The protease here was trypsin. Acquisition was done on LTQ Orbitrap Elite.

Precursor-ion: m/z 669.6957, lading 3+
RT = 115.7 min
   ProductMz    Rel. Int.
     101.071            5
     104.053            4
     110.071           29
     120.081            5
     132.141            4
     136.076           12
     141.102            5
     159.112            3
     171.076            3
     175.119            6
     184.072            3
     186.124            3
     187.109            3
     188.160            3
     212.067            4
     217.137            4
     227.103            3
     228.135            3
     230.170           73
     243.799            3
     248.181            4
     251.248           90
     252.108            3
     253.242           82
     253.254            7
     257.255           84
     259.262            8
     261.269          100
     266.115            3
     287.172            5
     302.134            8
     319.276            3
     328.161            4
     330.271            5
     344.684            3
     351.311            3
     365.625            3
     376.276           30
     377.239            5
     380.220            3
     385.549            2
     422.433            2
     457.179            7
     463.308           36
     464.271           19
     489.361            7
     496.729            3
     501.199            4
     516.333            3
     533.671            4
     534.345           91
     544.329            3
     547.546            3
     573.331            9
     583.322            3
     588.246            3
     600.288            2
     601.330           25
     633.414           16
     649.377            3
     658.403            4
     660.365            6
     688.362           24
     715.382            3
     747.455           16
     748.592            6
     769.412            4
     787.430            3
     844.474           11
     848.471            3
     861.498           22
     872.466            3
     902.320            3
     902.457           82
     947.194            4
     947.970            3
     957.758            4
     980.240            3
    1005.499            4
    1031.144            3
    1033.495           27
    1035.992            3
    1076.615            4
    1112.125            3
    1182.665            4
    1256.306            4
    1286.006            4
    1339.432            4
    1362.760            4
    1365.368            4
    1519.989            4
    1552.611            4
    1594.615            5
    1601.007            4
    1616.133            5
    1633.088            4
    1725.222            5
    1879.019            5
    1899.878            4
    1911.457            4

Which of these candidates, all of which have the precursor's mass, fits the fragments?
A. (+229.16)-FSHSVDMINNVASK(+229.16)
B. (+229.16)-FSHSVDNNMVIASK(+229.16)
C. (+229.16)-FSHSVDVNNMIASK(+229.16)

The answer is (+229.16)-FSHSVDMINNVASK(+229.16), option A.

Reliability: near certain
Annotated peaks: 104.053 -> immonium M; 110.071 -> immonium H; 120.081 -> immonium F; 230.170 -> whole tag; 302.134 -> internal SVD; 328.161 -> internal NNV; 344.684 -> b4++; 376.276 -> y1; 377.239 -> b1; 463.308 -> y2; 464.271 -> b2; 516.333 -> y3-H2O; 534.345 -> y3; 573.331 -> a3; 583.322 -> b3-H2O; 601.330 -> b3; 633.414 -> y4; 660.365 -> y10++; 688.362 -> b4; 747.455 -> y5; 769.412 -> b5-H2O; 787.430 -> b5; 844.474 -> y6-NH3; 861.498 -> y6; 902.457 -> b6; 1005.499 -> a7; 1033.495 -> b7